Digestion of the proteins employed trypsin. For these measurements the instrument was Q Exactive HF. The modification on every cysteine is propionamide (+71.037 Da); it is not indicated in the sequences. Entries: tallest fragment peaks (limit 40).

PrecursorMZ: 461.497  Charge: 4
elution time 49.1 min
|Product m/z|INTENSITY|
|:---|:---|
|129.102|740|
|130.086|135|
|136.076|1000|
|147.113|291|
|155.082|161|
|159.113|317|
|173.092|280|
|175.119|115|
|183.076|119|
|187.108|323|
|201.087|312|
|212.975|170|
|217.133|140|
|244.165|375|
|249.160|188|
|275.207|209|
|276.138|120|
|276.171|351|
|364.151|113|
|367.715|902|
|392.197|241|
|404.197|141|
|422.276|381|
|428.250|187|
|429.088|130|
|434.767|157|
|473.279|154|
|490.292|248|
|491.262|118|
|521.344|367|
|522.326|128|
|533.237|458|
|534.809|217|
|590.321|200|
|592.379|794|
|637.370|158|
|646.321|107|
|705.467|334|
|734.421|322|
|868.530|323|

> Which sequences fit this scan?
1. M[Oxidation]KQELEAEYLAVFKK	confident, 99%

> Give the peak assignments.
y(1)-H2O (129.10) | y(1)-NH3 (130.09) | immonium Y (136.08) | y(1) (147.11) | int(EA-CO) (173.09) | int(EA-H2O) (183.08) | int(EA) (201.09) | y(2) (275.21) | b(2) (276.14) | int(FK) (276.17) | int(AEY) (364.15) | b(3) (404.20) | y(3) (422.28) | y(7) 2+ (434.77) | y(4) (521.34) | b(4) (533.24) | y(9) 2+ (534.81) | y(10)-H2O 2+ (590.32) | y(5) (592.38) | b(5) (646.32) | y(6) (705.47) | y(7) (868.53)

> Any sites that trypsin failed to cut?
2, on the C-terminal side of K2 and K14.

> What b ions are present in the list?
b2, b3, b4 and b5.